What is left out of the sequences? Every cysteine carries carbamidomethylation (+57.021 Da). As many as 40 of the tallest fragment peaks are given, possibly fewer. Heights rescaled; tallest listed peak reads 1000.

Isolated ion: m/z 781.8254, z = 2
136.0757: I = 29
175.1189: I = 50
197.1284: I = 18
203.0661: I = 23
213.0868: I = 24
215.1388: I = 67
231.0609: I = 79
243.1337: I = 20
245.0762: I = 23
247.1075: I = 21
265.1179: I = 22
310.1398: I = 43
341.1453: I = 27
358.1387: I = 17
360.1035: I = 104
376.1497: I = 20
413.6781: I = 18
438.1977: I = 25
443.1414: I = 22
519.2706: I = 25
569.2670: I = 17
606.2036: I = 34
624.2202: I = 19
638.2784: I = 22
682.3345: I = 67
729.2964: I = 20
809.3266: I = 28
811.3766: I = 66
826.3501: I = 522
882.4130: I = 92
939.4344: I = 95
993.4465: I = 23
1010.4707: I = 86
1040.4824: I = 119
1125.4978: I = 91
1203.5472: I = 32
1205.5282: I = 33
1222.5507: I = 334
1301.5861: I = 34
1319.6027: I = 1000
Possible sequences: {"DDEYTLPCSSGYR": 0.99}
Formula: C65H95N17O26S; Precursor mass error: +0.5 ppm; Cleavages seen: 8 of 12
Fragment assignments:
m/z 826.35: y7
m/z 1040.48: y9
m/z 360.10: b3
m/z 939.43: y8
m/z 231.06: b2
m/z 175.12: y1
m/z 606.20: b5-18
m/z 1203.55: y10
m/z 136.08: Y immonium
m/z 809.33: y7-17
m/z 203.07: a2
m/z 729.30: y6
m/z 624.22: b5
m/z 413.68: y7(2+)
m/z 569.27: y5

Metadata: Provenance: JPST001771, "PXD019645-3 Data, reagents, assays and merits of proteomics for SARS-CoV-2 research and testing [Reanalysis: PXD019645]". Sample details: material: cells. Proteins were subjected to digestion with trypsin. Spectra were acquired on Orbitrap Fusion Lumos.